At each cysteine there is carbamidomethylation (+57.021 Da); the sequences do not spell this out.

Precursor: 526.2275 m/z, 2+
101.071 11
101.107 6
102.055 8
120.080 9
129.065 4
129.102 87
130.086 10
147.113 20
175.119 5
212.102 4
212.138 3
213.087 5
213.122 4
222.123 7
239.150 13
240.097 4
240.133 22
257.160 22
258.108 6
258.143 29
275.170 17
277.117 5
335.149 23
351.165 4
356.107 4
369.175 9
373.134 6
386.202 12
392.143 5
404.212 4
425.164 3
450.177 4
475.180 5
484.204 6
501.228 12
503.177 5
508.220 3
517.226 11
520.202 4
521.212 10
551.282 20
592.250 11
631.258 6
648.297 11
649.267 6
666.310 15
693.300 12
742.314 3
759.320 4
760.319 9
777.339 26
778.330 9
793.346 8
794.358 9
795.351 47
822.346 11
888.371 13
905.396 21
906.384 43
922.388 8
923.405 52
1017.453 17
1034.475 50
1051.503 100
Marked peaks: {"335.149": "y2", "693.300": "y6", "592.250": "y5", "517.226": "precursor-H2O++", "101.071": "a1", "822.346": "y7", "521.212": "y4", "102.055": "immonium E", "213.087": "b2-NH3", "175.119": "y1", "450.177": "y3", "212.102": "b2-H2O"}
Sequence: QTETAADCR - 99%
Modified residues: only the fixed ones
Elemental formula: C39H66N14O18S
Precursor error: +0.4 ppm
Intensity explained: 12%
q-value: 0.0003
Observed mass: 1050.440 Da
Probable second peptide in the scan: KQEDFEQK/2 at m/z 526.26, with y1 147.113, b2 257.160, y2 275.170, b3 386.202, y3 404.212, b4 501.228, y4 551.282, b5 648.297, y5 666.310, b6 777.339, y6 795.351, b7 905.396, y7 923.405

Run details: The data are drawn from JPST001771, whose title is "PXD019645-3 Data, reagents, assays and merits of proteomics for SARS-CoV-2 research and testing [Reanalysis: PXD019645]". For digestion, trypsin was used. Data acquired on Orbitrap Fusion Lumos.